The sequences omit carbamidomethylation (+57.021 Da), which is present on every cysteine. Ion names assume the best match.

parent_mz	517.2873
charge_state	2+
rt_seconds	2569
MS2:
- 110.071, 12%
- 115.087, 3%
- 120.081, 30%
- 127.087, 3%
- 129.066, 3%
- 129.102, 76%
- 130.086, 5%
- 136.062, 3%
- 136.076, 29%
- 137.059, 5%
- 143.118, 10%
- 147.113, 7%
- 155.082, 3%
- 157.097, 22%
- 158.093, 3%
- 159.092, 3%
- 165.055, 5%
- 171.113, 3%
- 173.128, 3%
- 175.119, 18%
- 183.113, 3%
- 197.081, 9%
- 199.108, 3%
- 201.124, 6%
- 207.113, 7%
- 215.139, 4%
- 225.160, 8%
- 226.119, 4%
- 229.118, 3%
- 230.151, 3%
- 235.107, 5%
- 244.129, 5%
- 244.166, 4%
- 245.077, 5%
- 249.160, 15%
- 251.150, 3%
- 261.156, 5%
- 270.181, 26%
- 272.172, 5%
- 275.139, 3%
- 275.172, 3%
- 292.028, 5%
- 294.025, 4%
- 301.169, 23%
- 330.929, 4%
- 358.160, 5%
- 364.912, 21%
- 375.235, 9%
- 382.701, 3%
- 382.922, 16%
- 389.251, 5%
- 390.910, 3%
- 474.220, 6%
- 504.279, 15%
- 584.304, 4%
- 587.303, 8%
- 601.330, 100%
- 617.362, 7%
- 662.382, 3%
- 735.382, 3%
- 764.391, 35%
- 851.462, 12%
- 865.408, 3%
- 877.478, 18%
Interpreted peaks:
175.119,y1 +R
375.235,y3 +SI
504.279,y4 +E
601.330,y5 +P
301.169,y5(2+)
764.391,y6 +Y
382.701,y6(2+)
877.478,y7 +L
157.097,b2 +GV
270.181,b3 +L
158.093,y1-NH3
244.129,y4-NH3(2+)
584.304,y5-NH3
129.102,a2
173.128,int(SI-CO)
183.113,int(SI-H2O)
201.124,int(SI)
136.076,imm Y
Putative peptide: GVLYPESIR
Match confidence: 0.99
Elemental formula: C47H76N12O14 | Mass error: -0.3 ppm | Bond coverage: 6 of 8 | Species: Brassica napus | Measured neutral mass: 1032.560 Da

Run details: Recorded for this sample: organism: Brassica napus; material: rapeseed protein isolate; extract: alkaline extraction, acid precipitation, soluble at pH 7.2, ultrafiltration 3 kDa. Digested with trypsin. Instrument: Orbitrap Exploris 480 (fragmentation by HCD).